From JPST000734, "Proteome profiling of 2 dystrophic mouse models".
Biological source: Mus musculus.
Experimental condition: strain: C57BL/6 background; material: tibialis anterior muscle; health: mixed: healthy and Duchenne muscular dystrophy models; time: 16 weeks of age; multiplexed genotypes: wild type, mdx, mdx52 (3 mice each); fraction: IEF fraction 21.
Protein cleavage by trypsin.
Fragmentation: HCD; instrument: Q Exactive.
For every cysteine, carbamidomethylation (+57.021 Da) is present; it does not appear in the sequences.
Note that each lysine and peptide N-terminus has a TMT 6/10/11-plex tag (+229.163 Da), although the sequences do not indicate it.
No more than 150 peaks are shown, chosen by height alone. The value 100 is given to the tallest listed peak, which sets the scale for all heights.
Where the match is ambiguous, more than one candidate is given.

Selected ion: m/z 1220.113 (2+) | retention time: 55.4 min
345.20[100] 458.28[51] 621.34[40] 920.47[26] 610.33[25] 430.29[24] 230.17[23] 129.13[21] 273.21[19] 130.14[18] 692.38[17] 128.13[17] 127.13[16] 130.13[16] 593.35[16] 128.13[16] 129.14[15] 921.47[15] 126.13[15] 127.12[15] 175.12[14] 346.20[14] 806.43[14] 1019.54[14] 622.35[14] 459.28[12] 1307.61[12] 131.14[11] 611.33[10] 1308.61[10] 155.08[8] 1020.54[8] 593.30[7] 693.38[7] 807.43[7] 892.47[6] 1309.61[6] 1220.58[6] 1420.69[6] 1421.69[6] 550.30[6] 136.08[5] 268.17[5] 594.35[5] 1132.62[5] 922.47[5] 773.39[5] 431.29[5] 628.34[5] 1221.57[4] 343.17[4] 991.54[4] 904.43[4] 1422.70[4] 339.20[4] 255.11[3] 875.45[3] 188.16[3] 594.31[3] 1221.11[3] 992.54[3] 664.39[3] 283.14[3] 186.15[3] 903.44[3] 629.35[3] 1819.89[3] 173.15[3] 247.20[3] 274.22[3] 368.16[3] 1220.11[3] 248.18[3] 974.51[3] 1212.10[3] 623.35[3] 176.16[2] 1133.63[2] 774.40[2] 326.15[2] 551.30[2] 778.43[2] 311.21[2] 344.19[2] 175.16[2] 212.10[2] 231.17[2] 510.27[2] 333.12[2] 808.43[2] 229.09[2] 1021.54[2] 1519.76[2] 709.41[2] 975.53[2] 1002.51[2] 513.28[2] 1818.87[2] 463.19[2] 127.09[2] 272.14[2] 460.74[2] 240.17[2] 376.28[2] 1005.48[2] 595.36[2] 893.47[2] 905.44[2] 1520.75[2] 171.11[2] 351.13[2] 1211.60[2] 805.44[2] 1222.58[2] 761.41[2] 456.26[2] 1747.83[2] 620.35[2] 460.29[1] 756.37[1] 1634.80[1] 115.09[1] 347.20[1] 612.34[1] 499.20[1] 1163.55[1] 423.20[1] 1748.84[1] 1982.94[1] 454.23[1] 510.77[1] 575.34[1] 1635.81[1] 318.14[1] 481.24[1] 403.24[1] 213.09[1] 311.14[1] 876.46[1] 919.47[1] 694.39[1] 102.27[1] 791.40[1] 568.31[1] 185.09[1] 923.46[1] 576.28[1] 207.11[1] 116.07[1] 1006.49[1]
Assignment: DLYANNVLSGGTTMYPGIAD(-18.01)R [0.90]
Share of listed intensity explained: 85%
Bonds covered: 18 of 20
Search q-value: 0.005
Neutral mass: 2438.211 Da
Order not shown by the fragments: S9-G10, G11-T12
Assigned peaks: 175.12 [y1 +R] | 272.14 [y2 +D(-18.01)] | 343.17 [y3 +A] | 456.26 [y4 +I] | 513.28 [y5 +G] | 610.33 [y6 +P] | 773.39 [y7 +Y] | 904.43 [y8 +M] | 1005.48 [y9 +T] | 1163.55 [y11 +GT] | 1307.61 [y13 +SG] | 1420.69 [y14 +L] | 1519.76 [y15 +V] | 1818.87 [y18 +ANN] | 345.20 [b1 +D] | 458.28 [b2 +L] | 621.34 [b3 +Y] | 692.38 [b4 +A] | 806.43 [b5 +N] | 920.47 [b6 +N] | 1019.54 [b7 +V] | 1132.62 [b8 +L] | 255.11 [y2-NH3] | 326.15 [y3-NH3] | 593.30 [y6-NH3] | 756.37 [y7-NH3] | 903.44 [b6-NH3] | 1002.51 [b7-NH3] | 430.29 [a2] | 593.35 [a3] | 664.39 [a4] | 778.43 [a5] | 892.47 [a6] | 991.54 [a7] | 1211.60 [p-NH3^2+] | 1220.11 [p^2+] | 127.09 [internal PG-CO] | 155.08 [internal PG] | 171.11 [internal GI] | 229.09 [internal NN] | 268.17 [internal PGI] | 318.14 [internal YPG] | 339.20 [internal PGIA] | 463.19 [internal YANN] | 136.08 [Y immonium] | 230.17 [whole tag] | 126.13 [reporter] | 127.12 [reporter] | 127.13 [reporter] | 128.13 [reporter] | 128.13 [reporter] | 129.13 [reporter] | 129.14 [reporter] | 130.13 [reporter] | 130.14 [reporter] | 131.14 [reporter] | 231.17 [whole tag isotope] | 346.20 [b1 isotope] | 347.20 [b1 2nd isotope] | 431.29 [a2 isotope] | 459.28 [b2 isotope] | 460.29 [b2 2nd isotope] | 594.31 [y6-NH3 isotope] | 594.35 [a3 isotope] | 595.36 [a3 2nd isotope] | 611.33 [y6 isotope] | 612.34 [y6 2nd isotope] | 622.35 [b3 isotope] | 623.35 [b3 2nd isotope] | 693.38 [b4 isotope] | 694.39 [b4 2nd isotope] | 774.40 [y7 isotope] | 807.43 [b5 isotope] | 808.43 [b5 2nd isotope] | 893.47 [a6 isotope] | 905.44 [y8 isotope] | 921.47 [b6 isotope] | 922.47 [b6 2nd isotope] | 992.54 [a7 isotope] | 1006.49 [y9 isotope] | 1020.54 [b7 isotope] | 1021.54 [b7 2nd isotope] | 1133.63 [b8 isotope] | 1212.10 [p-NH3^2+ isotope] | 1308.61 [y13 isotope] | 1309.61 [y13 2nd isotope] | 1421.69 [y14 isotope] | 1422.70 [y14 2nd isotope] | 1520.75 [y15 isotope] | 1819.89 [y18 isotope]